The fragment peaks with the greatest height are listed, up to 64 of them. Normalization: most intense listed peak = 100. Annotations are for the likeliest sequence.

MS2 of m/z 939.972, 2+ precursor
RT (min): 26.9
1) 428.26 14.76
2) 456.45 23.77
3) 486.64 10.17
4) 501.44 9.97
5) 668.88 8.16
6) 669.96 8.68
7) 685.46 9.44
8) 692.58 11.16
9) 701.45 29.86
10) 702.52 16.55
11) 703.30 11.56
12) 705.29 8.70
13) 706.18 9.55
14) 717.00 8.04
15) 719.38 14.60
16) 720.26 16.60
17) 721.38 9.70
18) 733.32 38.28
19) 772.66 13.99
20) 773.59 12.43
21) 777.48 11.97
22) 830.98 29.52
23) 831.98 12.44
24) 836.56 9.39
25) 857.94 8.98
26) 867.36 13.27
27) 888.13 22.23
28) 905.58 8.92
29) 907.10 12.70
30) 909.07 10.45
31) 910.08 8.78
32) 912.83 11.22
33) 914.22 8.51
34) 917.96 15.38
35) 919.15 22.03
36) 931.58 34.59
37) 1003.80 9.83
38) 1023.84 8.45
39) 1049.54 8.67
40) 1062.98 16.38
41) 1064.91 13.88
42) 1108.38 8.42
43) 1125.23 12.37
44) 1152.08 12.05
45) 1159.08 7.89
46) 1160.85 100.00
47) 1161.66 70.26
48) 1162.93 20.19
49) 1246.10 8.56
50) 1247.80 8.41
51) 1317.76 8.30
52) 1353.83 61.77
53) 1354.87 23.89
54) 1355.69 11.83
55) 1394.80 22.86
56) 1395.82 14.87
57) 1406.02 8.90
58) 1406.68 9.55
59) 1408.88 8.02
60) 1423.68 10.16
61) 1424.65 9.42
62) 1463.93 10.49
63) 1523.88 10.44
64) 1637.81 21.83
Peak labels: y4 = 456.45 | y6 = 685.46 | y7 = 772.66 | y10 = 1160.85 | y12 = 1394.80 | y13 = 1523.88 | y14²⁺ = 830.98 | b6 = 719.38 | b12 = 1423.68 | b6-H2O = 701.45 | b12-NH3 = 1406.68 | b6-H2O iso1 = 702.52 | y10 iso1 = 1161.66 | y12 iso1 = 1395.82 | b12 iso1 = 1424.65
Possible sequences:
1. AFHESFPQYSQTPLVK (99%)
Modified residues: none | Elemental formula: C88H127N21O25 | Explained intensity: 36% | Cleavages seen: 7 of 15 | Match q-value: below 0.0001 | Observed mass: 1877.929 Da

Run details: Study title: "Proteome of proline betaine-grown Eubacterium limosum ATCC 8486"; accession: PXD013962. Derived from Eubacterium limosum. The sample: strain: ATCC 8486; material: cells; medium: defined medium with 50 mM proline betaine; treatment: growth substrate proline betaine. Proteolysis: trypsin. Instrument: Orbitrap Fusion. Fragments were measured at unit resolution, so match them within 0.5 m/z.